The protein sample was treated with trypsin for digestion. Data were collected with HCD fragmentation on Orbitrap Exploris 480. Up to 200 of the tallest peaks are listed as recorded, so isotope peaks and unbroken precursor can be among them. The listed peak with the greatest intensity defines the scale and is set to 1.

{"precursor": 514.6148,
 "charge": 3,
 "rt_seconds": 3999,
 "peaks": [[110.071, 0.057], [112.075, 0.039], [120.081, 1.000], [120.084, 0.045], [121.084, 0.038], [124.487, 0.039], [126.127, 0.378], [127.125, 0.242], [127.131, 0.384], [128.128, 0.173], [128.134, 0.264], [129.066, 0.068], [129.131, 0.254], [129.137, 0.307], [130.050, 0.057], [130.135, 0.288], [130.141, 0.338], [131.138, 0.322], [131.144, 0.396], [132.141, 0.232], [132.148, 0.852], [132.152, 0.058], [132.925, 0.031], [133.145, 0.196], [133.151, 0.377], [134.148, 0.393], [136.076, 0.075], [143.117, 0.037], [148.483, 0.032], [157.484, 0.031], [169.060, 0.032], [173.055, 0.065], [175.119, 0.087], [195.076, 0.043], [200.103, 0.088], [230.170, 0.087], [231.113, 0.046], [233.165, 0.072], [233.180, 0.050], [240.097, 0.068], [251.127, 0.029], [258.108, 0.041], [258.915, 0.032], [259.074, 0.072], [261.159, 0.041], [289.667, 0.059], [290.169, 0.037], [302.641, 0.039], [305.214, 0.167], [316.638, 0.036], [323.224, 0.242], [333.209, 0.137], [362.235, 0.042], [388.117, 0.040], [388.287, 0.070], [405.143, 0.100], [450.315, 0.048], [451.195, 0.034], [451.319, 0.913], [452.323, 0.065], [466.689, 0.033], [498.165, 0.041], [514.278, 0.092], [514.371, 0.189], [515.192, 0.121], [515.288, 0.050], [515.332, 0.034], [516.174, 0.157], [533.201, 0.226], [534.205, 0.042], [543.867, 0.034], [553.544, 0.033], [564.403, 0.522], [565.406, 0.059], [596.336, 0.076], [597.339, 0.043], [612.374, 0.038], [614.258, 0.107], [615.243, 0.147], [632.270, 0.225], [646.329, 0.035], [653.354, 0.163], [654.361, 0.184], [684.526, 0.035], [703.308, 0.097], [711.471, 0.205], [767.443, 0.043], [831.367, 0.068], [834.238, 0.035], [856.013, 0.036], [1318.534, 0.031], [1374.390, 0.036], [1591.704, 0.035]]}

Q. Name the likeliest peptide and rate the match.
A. QM(+15.99)EQVAQFLK(+304.21) (confidence 99%)

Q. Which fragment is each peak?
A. 451.319 = y1+, 564.403 = y2+, 711.471 = y3+, 405.143 = b3+, 533.201 = b4+, 632.270 = b5+, 703.308 = b6+, 831.367 = b7+, 259.074 = b2-NH3+, 388.117 = b3-NH3+, 614.258 = b5-H2O+, 615.243 = b5-NH3+, 200.103 = int(AQ), 233.165 = int(FL-CO), 240.097 = int(EQ-H2O), 258.108 = int(EQ), 261.159 = int(FL), 120.081 = imm F, 305.214 = tag ion, 126.127 = reporter, 127.125 = reporter, 127.131 = reporter, 128.128 = reporter, 128.134 = reporter, 129.131 = reporter, 129.137 = reporter, 130.135 = reporter, 130.141 = reporter, 131.138 = reporter, 131.144 = reporter, 132.141 = reporter, 132.148 = reporter, 132.152 = reporter, 133.145 = reporter, 133.151 = reporter, 134.148 = reporter, 121.084 = imm F 13C, 452.323 = y1+ 13C, 534.205 = b4+ 13C, 565.406 = y2+ 13C

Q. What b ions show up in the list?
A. b3, b4, b5, b6 and b7.

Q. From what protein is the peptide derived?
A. Transgelin (TAGLN, Q01995), residues 90 to 99.